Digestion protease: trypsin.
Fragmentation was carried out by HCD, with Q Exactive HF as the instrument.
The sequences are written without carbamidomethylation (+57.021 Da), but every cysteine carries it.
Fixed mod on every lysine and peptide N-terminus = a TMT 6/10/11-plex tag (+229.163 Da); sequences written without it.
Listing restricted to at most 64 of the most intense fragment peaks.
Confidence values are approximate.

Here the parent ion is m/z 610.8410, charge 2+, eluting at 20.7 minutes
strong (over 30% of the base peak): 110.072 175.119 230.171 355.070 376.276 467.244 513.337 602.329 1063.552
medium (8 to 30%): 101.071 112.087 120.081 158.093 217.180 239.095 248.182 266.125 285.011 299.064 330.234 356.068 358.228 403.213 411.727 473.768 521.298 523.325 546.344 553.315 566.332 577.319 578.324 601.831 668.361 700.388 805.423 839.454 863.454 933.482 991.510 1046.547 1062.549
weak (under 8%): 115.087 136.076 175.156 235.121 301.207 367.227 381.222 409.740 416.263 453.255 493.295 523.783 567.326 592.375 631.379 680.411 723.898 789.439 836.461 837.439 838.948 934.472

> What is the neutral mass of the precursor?
From (m/z − 1.00728) × 2 we get 1219.667 Da.

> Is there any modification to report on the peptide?
None.

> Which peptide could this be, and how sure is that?
QYFHQLR (99%)

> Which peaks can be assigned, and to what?
175.119  y1
416.263  y3
553.315  y4
700.388  y5
863.454  y6
358.228  b1
521.298  b2
668.361  b3
805.423  b4
403.213  b4²⁺
933.482  b5
467.244  b5²⁺
1046.547  b6
523.783  b6²⁺
158.093  y1-NH3
330.234  a1
493.295  a2
601.831  prec-H2O²⁺
602.329  prec-NH3²⁺
101.071  imm Q
110.072  imm H
112.087  imm R-NH3
120.081  imm F
136.076  imm Y
230.171  tag ion

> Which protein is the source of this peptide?
Leucine-rich PPR motif-containing protein, mitochondrial (Lrpprc, Q5SGE0), residues 605 to 611.

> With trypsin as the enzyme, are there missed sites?
None present.